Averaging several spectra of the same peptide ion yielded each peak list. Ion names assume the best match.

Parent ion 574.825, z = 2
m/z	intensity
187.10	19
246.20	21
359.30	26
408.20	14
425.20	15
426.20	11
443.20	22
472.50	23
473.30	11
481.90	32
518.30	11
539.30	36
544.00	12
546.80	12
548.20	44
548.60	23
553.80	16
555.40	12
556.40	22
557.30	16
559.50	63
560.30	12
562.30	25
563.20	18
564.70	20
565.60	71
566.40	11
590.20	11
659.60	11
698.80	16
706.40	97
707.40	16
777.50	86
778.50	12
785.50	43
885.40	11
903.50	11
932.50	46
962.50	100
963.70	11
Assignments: 246.20 (y2), 359.30 (y3), 472.50 (y4), 559.50 (y5), 706.40 (y6), 777.50 (y7), 962.50 (y9), 481.90 (y9^2), 187.10 (b2), 443.20 (b5), 590.20 (b6), 903.50 (b9), 425.20 (b5-18), 885.40 (b9-18), 565.60 (prec-18^2), 707.40 (y6 M+1), 778.50 (y7 M+1)
Candidate: SVGQAFSLIAR
Confidence: firm
Mods: none; Theoretical neutral mass: 1147.6350 Da; Explained intensity: 58%

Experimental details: Derived from Schizosaccharomyces pombe. Fragmentation was carried out by CID. Fragment m/z values are accurate only to about 0.5.